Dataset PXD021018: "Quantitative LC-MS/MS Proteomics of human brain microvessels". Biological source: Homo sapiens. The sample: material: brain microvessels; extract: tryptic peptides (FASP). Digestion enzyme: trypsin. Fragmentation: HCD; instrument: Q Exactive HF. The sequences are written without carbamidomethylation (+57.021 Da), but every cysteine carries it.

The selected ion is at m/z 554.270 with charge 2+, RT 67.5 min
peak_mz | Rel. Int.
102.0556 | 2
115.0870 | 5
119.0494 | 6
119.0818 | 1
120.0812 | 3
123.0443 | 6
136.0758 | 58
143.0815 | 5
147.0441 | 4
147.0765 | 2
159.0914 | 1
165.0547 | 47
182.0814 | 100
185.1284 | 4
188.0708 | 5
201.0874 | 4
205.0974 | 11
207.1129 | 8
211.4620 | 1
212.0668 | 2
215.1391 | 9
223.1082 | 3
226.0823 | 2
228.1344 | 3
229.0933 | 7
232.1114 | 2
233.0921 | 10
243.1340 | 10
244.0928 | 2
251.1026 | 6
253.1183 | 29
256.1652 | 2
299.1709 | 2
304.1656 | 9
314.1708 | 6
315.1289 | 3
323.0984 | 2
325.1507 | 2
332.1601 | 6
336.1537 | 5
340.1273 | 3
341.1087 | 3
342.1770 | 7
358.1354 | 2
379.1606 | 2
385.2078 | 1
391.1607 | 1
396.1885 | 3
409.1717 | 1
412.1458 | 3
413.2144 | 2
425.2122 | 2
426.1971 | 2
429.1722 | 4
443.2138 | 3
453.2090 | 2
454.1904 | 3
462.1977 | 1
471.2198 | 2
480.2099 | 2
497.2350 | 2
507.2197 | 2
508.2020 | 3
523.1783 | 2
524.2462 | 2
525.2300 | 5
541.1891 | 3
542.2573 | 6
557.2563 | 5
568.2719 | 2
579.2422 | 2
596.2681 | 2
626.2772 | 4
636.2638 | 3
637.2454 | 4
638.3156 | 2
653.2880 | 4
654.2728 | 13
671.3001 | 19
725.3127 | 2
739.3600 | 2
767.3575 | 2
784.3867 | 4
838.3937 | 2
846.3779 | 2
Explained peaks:
182.0814	y1 +Y
253.1183	y2 +A
243.1340	b2 +LE
314.1708	b3 +A
443.2138	b4 +E
557.2563	b5 +N
671.3001	b6 +N
784.3867	b7 +L
653.2880	b6-18
654.2728	b6-17
767.3575	b7-17
838.3937	b8-17
215.1391	a2
115.0870	internal AA-28
143.0815	internal AA
185.1284	internal LA
201.0874	internal EA
226.0823	internal EN-18
228.1344	internal NL
229.0933	internal NN
244.0928	internal EN
256.1652	internal LAA
299.1709	internal NLA
315.1289	internal AEN
340.1273	internal ENN-18
342.1770	internal NNL
358.1354	internal ENN
413.2144	internal NNLA
429.1722	internal AENN
471.2198	internal ENNL
102.0556	imm(E)
136.0758	imm(Y)
Top candidate: LEAENNLAAY
How sure: almost certain
Modified residues: none; Chemical formula: C48H74N12O18; Theoretical neutral mass: 1106.5244 Da; Bonds covered: 8 of 9; Protein: Glial fibrillary acidic protein (GFAP, P14136); Protein positions: 163-172; Order not shown by the fragments: L1-E2